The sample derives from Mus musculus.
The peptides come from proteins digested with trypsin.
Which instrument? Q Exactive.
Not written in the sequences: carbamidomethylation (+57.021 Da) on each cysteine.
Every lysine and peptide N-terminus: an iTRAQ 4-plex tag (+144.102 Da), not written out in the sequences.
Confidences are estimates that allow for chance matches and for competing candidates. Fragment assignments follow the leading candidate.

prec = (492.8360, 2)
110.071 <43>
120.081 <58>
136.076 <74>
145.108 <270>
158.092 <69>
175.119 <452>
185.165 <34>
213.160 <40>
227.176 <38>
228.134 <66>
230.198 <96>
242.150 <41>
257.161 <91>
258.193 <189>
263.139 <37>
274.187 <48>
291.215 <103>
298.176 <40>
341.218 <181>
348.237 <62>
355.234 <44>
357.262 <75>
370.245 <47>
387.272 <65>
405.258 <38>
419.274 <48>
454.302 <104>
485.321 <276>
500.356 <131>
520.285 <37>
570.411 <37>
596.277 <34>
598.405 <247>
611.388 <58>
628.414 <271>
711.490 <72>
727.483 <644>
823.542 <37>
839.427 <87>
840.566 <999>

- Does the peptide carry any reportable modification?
  Modifications to report: none.

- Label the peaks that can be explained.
  - 175.119: y1
- 274.187: y2
- 387.272: y3
- 500.356: y4
- 628.414: y5
- 727.483: y6
- 258.193: b1
- 357.262: b2
- 485.321: b3
- 598.405: b4
- 711.490: b5
- 158.092: y1-NH3
- 257.161: y2-NH3
- 370.245: y3-NH3
- 611.388: y5-NH3
- 230.198: a1
- 570.411: a4
- 185.165: int LV-CO
- 213.160: int LV
- 227.176: int LL
- 228.134: int VQ
- 242.150: int QL
- 341.218: int VQL
- 355.234: int QLL
- 454.302: int VQLL
- 145.108: whole tag

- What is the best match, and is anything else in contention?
  1. LVQLLVR [very high, 99%]

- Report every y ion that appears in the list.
  y1, y2, y3, y4, y5 and y6.